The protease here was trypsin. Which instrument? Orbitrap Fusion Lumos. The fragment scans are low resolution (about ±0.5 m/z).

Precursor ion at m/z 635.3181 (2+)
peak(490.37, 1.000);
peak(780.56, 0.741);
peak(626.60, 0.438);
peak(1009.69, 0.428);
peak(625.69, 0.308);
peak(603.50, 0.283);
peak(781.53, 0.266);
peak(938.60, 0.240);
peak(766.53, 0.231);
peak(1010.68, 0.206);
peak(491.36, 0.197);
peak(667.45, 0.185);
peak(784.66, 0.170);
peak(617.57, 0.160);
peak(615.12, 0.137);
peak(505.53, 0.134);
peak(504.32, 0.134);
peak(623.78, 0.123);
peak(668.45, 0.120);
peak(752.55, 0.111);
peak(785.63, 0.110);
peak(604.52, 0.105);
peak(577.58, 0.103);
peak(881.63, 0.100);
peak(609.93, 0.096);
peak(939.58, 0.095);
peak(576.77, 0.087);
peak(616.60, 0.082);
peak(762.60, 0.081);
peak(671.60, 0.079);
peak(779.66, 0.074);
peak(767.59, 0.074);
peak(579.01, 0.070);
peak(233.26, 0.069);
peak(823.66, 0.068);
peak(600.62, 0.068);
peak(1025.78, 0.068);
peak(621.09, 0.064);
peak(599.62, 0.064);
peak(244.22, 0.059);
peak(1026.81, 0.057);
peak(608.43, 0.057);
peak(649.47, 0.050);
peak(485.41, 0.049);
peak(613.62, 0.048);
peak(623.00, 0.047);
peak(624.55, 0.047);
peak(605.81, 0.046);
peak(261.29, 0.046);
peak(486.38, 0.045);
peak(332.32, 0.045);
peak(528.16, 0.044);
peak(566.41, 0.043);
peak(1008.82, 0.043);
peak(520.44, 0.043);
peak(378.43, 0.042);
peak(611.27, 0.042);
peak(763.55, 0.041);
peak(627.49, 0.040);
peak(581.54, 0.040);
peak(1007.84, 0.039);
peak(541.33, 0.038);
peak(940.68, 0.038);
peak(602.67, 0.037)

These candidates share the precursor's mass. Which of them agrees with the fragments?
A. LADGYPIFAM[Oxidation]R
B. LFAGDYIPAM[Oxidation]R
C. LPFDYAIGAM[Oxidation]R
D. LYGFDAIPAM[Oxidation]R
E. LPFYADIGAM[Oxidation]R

Candidate B, LFAGDYIPAM[Oxidation]R. Matching the b and y ions to the spectrum gives 4 for A, 13 for B, 1 for C, 5 for D and 1 for E.

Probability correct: 99%
Ions assigned: 490.37 = y_4, 780.56 = b_7, 626.60 = precursor-18^2, 1009.69 = y_9, 603.50 = y_5, 781.53 = b_7 13C, 938.60 = y_8, 766.53 = y_6, 1010.68 = y_9 13C, 491.36 = y_4 13C, 667.45 = b_6, 505.53 = y_9^2, 504.32 = b_5, 752.55 = a_7, 604.52 = y_5 13C, 881.63 = y_7, 939.58 = y_8 13C, 762.60 = b_7-18, 767.59 = y_6 13C, 579.01 = y_10^2, 233.26 = a_2, 649.47 = b_6-18, 261.29 = b_2, 332.32 = b_3, 763.55 = b_7-18 13C